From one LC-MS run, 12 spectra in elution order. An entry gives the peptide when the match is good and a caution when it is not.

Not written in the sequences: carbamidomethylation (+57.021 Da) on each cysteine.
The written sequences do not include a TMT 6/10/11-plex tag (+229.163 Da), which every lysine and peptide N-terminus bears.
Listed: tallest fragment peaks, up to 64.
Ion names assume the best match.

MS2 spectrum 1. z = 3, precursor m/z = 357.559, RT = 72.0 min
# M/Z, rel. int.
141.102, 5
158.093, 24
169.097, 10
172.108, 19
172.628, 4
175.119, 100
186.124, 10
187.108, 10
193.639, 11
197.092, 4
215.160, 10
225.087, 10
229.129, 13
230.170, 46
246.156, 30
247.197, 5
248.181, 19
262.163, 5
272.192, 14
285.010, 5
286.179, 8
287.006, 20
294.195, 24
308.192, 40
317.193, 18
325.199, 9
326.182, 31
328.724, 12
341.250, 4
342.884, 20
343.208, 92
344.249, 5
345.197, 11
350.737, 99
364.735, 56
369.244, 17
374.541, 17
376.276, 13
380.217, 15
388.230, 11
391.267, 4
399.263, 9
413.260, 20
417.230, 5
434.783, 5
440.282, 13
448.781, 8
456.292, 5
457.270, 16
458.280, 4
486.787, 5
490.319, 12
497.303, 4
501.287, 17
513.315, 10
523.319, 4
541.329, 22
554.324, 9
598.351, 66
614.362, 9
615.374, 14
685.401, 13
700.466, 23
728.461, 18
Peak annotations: 175.119 is y1 +R; 246.156 is y2 +A; 317.193 is y3 +A; 388.230 is y4 +A; 685.401 is y7 +SPL; 193.639 is b1++ +R; 413.260 is b6++; 448.781 is b7++ +A; 158.093 is y1-NH3; 229.129 is y2-NH3; 230.170 is cleaved tag
Top hit: RSPLAAAR
P(correct): 75%
Precursor neutral mass: 1069.655 Da

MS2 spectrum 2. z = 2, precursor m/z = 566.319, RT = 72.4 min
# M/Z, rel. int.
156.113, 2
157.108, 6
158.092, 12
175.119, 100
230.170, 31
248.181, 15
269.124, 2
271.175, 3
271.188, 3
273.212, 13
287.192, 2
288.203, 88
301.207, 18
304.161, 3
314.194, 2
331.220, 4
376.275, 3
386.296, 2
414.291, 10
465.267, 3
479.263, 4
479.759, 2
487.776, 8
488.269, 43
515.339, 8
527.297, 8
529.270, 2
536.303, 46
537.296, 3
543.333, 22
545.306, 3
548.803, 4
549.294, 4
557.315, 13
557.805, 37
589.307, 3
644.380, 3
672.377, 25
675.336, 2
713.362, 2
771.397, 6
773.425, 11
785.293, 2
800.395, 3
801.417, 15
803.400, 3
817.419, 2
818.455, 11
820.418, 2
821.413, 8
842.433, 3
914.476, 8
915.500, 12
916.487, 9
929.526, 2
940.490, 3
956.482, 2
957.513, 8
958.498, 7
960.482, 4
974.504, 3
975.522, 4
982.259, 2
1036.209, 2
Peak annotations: 175.119 is y1 +R; 331.220 is y2 +R; 589.307 is y4 +EE; 301.207 is b1 +A; 414.291 is b2 +L; 543.333 is b3 +E; 672.377 is b4 +E; 801.417 is b5 +E; 957.513 is b6 +R; 479.263 is b6++; 157.108 is y1-H2O; 158.092 is y1-NH3; 314.194 is y2-NH3; 940.490 is b6-NH3; 273.212 is a1; 386.296 is a2; 515.339 is a3; 644.380 is a4; 773.425 is a5; 929.526 is a6; 557.315 is precursor-H2O++; 557.805 is precursor-NH3++; 230.170 is cleaved tag
Top hit: ALEEERR
P(correct): 65%
Precursor neutral mass: 1130.623 Da

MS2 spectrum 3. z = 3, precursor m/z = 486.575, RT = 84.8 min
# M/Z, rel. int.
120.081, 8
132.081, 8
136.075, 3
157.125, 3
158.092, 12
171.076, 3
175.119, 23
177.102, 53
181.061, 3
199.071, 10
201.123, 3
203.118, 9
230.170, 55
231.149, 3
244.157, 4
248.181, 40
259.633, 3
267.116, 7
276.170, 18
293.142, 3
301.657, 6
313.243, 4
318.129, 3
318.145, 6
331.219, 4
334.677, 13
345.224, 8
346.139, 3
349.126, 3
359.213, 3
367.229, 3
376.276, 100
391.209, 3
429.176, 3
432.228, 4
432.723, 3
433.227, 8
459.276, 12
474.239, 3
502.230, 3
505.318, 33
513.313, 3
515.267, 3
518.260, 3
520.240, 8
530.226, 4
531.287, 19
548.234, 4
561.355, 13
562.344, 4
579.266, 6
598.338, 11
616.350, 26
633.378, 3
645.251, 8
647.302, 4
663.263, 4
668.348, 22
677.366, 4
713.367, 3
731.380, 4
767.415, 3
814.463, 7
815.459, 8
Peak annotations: no assignments
Top hit: unidentified
Precursor neutral mass: 1456.703 Da

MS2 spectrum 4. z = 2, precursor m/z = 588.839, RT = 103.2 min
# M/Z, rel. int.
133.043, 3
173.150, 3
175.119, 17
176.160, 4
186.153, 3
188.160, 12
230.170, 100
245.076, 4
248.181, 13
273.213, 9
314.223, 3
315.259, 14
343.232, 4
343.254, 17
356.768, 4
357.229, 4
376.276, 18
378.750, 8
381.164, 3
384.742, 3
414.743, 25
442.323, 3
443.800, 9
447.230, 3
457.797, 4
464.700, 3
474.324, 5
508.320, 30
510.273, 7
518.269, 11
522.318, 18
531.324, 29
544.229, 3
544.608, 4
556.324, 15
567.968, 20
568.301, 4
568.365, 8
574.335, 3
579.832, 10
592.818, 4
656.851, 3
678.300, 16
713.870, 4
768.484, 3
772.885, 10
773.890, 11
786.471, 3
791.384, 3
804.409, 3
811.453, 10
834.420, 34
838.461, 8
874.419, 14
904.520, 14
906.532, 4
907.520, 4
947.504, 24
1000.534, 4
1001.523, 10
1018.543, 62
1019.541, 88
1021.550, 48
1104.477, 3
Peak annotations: no assignments
Top hit: no reliable match
Precursor neutral mass: 1175.663 Da

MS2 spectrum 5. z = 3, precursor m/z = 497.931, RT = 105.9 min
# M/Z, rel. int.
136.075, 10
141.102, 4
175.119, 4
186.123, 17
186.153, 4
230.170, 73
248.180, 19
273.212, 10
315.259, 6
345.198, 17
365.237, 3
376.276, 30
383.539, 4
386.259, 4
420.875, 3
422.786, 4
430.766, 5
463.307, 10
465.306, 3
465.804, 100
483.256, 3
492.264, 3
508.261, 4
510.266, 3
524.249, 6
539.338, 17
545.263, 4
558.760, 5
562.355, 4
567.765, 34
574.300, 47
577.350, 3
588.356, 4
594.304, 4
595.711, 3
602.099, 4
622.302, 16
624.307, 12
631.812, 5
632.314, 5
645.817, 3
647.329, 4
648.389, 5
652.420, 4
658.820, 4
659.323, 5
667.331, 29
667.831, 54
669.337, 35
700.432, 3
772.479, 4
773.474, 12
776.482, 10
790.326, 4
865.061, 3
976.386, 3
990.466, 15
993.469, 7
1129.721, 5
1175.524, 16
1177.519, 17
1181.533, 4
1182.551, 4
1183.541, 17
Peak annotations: no assignments
Top hit: no confident match
Precursor neutral mass: 1490.771 Da

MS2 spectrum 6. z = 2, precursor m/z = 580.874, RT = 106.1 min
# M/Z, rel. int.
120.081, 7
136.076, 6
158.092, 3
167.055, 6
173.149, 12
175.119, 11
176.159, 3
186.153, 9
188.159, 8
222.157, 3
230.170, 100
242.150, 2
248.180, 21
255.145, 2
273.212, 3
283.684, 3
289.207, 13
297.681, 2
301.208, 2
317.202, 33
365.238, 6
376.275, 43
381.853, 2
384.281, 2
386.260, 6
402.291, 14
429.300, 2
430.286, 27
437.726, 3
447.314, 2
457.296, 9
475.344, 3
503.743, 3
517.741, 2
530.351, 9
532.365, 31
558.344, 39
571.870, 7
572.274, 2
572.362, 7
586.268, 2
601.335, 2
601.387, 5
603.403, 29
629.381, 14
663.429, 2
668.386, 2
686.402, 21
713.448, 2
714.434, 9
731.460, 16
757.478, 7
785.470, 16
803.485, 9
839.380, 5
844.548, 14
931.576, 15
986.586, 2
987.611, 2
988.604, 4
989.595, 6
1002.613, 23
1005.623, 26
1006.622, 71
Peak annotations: 376.275 is y1 +K; 475.344 is y2 +V; 532.365 is y3 +G; 603.403 is y4 +A; 731.460 is y5 +Q; 844.548 is y6 +L; 317.202 is b1 +S; 430.286 is b2 +L; 558.344 is b3 +Q; 629.381 is b4 +A; 686.402 is b5 +G; 785.470 is b6 +V; 714.434 is y5-NH3; 668.386 is b5-H2O; 289.207 is a1; 402.291 is a2; 530.351 is a3; 601.387 is a4; 757.478 is a6; 571.870 is precursor-H2O++; 572.362 is precursor-NH3++; 242.150 is internal-LQ; 230.170 is cleaved tag
Top hit: SLQAGVK
P(correct): 99%
Formula: C46[13C]8H95N11[15N]2O14
Calculated monoisotopic mass: 1159.7331 Da
Precursor neutral mass: 1159.733 Da

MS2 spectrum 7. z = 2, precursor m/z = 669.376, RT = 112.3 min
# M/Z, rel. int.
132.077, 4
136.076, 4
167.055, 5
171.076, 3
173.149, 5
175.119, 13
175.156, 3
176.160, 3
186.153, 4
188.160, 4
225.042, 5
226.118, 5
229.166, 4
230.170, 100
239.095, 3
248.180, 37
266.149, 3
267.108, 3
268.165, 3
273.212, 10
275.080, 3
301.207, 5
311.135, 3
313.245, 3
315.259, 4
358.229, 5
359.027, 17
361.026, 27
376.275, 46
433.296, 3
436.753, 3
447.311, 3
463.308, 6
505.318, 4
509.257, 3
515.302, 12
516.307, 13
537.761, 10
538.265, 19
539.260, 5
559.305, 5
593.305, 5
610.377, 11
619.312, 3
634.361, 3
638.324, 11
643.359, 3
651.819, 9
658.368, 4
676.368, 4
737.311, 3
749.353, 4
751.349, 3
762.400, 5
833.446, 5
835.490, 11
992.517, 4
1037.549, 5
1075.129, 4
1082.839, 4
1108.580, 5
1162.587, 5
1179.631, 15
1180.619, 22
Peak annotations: 376.275 is y1 +K; 505.318 is y2 +E; 1037.549 is y8; 301.207 is b1 +A; 358.229 is b2 +G; 762.400 is b6; 273.212 is a1; 230.170 is cleaved tag
Top hit: AGFGAEAEK
P(correct): 70%
Precursor neutral mass: 1336.737 Da

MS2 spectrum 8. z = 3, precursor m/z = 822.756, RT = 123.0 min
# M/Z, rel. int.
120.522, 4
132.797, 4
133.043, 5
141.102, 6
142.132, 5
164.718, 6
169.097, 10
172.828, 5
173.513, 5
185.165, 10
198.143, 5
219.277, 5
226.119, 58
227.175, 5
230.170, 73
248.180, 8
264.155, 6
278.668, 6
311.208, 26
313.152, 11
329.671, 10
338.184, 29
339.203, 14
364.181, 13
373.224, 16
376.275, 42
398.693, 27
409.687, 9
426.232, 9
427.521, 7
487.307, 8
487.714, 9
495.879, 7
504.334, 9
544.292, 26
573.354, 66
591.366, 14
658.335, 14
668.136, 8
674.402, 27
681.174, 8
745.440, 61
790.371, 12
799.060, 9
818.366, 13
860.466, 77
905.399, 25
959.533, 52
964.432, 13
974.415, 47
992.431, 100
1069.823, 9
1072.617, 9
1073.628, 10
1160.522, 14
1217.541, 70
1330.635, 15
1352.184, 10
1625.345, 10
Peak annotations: 376.275 is y1 +K; 504.334 is y2 +Q; 591.366 is y3 +S; 544.292 is b3 +EAN; 658.335 is b4 +N; 818.366 is b5 +C; 905.399 is b6 +S; 992.431 is b7 +S; 1160.522 is b9 +PA; 1217.541 is b10 +G; 1330.635 is b11 +I; 487.307 is y2-NH3; 573.354 is y3-H2O; 674.402 is y4-CH4SO; 745.440 is y5-CH4SO; 860.466 is y6-CH4SO; 959.533 is y7-CH4SO; 1072.617 is y8-CH4SO; 974.415 is b7-H2O; 790.371 is a5; 964.432 is a7; 226.119 is internal-PAG; 313.152 is internal-SPAG; 339.203 is internal-PAGI; 133.043 is imm. C(cam); 230.170 is cleaved tag; 1073.628 is y8-CH4SO isotope
Top hit: EANNCSSPAGILVDAM(ox)SQK
P(correct): 90%
Formula: C96[13C]8H174N26[15N]2O36S2
Calculated monoisotopic mass: 2465.2296 Da
Precursor neutral mass: 2465.246 Da

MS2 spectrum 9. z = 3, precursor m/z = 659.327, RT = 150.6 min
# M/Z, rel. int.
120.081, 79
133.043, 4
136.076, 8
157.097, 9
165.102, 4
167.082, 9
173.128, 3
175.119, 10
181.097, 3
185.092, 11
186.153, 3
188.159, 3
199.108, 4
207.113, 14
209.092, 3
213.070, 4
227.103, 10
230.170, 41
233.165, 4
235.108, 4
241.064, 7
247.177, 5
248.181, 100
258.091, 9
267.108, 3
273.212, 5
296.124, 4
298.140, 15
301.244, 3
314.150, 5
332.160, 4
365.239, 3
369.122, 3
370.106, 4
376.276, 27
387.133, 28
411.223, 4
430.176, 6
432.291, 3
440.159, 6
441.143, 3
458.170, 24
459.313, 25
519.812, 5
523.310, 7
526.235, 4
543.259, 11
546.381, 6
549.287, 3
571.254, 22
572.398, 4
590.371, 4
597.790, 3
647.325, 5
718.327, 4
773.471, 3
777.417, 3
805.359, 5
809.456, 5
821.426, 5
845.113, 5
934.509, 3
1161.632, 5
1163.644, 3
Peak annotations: no assignments
Top hit: no peptide assigned
Precursor neutral mass: 1974.959 Da

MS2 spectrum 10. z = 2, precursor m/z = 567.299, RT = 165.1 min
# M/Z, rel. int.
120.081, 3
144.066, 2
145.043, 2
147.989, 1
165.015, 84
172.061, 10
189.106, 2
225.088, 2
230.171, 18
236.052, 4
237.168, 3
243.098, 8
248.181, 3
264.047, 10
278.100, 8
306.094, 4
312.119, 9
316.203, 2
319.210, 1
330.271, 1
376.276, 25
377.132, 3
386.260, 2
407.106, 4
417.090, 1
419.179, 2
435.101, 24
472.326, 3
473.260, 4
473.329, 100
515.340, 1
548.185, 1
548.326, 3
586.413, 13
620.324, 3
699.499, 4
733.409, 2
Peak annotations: no assignments
Top hit: no peptide assigned
Precursor neutral mass: 1132.583 Da

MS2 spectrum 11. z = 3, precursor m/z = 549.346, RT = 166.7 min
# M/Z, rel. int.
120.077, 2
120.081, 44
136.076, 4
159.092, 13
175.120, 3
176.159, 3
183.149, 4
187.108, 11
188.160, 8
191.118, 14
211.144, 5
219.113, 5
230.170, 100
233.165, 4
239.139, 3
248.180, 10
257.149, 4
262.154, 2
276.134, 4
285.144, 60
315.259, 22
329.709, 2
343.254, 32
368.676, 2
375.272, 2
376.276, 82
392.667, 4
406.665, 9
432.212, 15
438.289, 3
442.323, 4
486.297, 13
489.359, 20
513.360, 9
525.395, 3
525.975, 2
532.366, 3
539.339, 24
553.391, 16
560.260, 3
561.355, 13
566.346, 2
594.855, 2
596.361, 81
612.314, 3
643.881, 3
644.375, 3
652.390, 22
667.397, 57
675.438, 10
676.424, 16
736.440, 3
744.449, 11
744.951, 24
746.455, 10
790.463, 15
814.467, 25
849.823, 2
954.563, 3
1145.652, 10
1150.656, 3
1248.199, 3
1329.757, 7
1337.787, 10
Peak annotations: 376.276 is y1 +K; 489.359 is y2 +I; 675.438 is y3 +W; 790.463 is y4 +D; 652.390 is y8++; 343.254 is b1 +L; 553.391 is b3 +PL; 486.297 is b6++ +FRD; 329.709 is y3-NH3++; 594.855 is y7-H2O++; 643.881 is y8-NH3++; 954.563 is b6-NH3; 315.259 is a1; 525.395 is a3; 120.081 is imm. F; 159.092 is imm. W; 230.170 is cleaved tag
Top hit: LPLFRDWIK
P(correct): 85%
Formula: C75[13C]8H130N16[15N]2O16
Calculated monoisotopic mass: 1645.0121 Da
Precursor neutral mass: 1645.016 Da

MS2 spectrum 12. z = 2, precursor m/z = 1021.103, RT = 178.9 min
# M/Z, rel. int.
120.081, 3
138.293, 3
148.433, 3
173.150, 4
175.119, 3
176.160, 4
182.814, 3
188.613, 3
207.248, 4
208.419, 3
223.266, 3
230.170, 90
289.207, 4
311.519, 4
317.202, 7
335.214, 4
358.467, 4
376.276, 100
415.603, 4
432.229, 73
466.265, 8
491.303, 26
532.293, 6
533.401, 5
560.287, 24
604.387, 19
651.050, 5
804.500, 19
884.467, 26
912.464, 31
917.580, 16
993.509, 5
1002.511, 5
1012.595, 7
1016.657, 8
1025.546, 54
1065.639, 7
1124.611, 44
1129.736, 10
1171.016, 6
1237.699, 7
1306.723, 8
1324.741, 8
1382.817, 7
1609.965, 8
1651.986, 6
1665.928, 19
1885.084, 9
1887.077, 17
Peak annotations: no assignments
Top hit: unassigned
Precursor neutral mass: 2040.191 Da

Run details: Species of origin: Homo sapiens. Conditions of this sample: material: lung tissue; clinical group: never-smoker lung adenocarcinoma without EGFR or ALK alteration; extract: tryptic peptides, high-pH reversed-phase fraction, global proteome; fraction: 12. Proteolysis was carried out with trypsin. The measurements used Q Exactive as the mass spectrometer and HCD for fragmentation.